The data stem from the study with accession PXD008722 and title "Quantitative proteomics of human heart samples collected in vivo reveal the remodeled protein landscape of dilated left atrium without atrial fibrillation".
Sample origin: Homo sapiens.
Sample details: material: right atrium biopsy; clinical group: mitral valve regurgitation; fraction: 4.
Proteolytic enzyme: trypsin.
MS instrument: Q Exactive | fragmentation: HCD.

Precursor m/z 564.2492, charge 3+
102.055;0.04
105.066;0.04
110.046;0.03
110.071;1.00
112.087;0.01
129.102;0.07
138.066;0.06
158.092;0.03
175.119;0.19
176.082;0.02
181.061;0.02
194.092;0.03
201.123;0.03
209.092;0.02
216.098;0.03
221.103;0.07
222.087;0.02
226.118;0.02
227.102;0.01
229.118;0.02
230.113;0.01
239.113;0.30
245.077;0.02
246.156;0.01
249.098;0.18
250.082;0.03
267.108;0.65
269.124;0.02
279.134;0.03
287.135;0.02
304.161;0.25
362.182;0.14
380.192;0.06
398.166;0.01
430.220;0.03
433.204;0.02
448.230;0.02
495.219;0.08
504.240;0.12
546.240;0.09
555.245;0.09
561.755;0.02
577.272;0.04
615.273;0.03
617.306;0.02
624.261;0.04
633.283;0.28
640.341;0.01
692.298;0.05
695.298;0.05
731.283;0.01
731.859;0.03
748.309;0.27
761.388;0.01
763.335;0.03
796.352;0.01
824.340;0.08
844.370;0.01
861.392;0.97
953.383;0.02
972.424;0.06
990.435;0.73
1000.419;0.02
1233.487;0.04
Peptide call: SQNKPEDEADEW[Oxidation]AR (40%); or anything else (60%)
Fragment ions:
102.055;0.04 [immonium E]
105.066;0.04 [?]
110.046;0.03 [?]
110.071;1.00 [?]
112.087;0.01 [immonium R-NH3]
129.102;0.07 [?]
138.066;0.06 [?]
158.092;0.03 [y1-NH3]
175.119;0.19 [y1]
176.082;0.02 [?]
181.061;0.02 [?]
194.092;0.03 [?]
201.123;0.03 [?]
209.092;0.02 [?]
216.098;0.03 [b2]
221.103;0.07 [?]
222.087;0.02 [?]
226.118;0.02 [?]
227.102;0.01 [?]
229.118;0.02 [?]
230.113;0.01 [?]
239.113;0.30 [?]
245.077;0.02 [?]
246.156;0.01 [y2]
249.098;0.18 [?]
250.082;0.03 [?]
267.108;0.65 [?]
269.124;0.02 [?]
279.134;0.03 [?]
287.135;0.02 [?]
304.161;0.25 [?]
362.182;0.14 [?]
380.192;0.06 [?]
398.166;0.01 [?]
430.220;0.03 [y3-H2O]
433.204;0.02 [?]
448.230;0.02 [y3]
495.219;0.08 [?]
504.240;0.12 [?]
546.240;0.09 [?]
555.245;0.09 [?]
561.755;0.02 [?]
577.272;0.04 [y4]
615.273;0.03 [?]
617.306;0.02 [?]
624.261;0.04 [?]
633.283;0.28 [?]
640.341;0.01 [?]
692.298;0.05 [y5]
695.298;0.05 [?]
731.283;0.01 [?]
731.859;0.03 [?]
748.309;0.27 [?]
761.388;0.01 [?]
763.335;0.03 [y6]
796.352;0.01 [?]
824.340;0.08 [?]
844.370;0.01 [?]
861.392;0.97 [?]
953.383;0.02 [?]
972.424;0.06 [?]
990.435;0.73 [?]
1000.419;0.02 [?]
1233.487;0.04 [?]